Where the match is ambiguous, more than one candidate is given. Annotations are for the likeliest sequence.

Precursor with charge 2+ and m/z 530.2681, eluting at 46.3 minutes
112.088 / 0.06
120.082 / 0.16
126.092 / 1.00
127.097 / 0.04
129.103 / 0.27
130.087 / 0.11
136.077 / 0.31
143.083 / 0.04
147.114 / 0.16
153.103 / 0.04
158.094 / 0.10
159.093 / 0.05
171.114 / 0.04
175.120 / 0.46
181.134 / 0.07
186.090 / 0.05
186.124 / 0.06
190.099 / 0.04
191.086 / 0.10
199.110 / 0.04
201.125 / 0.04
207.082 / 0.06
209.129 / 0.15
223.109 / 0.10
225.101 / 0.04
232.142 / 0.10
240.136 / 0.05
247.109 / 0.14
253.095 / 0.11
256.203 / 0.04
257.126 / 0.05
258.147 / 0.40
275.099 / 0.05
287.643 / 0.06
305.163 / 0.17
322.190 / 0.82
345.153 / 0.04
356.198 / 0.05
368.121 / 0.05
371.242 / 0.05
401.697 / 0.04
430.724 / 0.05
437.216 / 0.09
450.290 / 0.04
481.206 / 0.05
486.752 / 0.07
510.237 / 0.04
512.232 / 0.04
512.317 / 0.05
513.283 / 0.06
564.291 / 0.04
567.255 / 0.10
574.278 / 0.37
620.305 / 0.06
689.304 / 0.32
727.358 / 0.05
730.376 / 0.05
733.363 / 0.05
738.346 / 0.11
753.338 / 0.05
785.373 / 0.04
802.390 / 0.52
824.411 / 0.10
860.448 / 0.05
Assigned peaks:
mz,ion
175.120,y1 +R
322.190,y2 +F
437.216,y3 +D
574.278,y4 +H
287.643,y4^2
689.304,y5 +D
345.153,y5^2
802.390,y6 +L
401.697,y6^2
486.752,y7^2 +K(+42.01)
258.147,b2 +SK(+42.01)
738.346,b6
158.094,y1-NH3
305.163,y2-NH3
240.136,b2-H2O
225.101,internal DH-CO
253.095,internal DH
368.121,internal DHD
481.206,internal LDHD
112.088,imm R-NH3
120.082,imm F
126.092,imm K(ac)-NH3
127.097,imm K(ac)-NH3 13C
Ranked matches:
1) SK(+42.01)LDHDFR [leaning]
2) (+42.01)-SKLDHDFR [doubtful]
Same sequence; the site is what is uncertain.
Neutral mass: 1058.522 Da

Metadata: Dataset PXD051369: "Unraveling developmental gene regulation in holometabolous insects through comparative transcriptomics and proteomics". Sample species: Bombyx mori. Recorded for this sample: material: whole animal; time: egg, freshly laid (white); stage: egg. The peptides come from proteins digested with trypsin. The mass spectrometer used was Orbitrap Exploris 480, with HCD as the fragmentation method.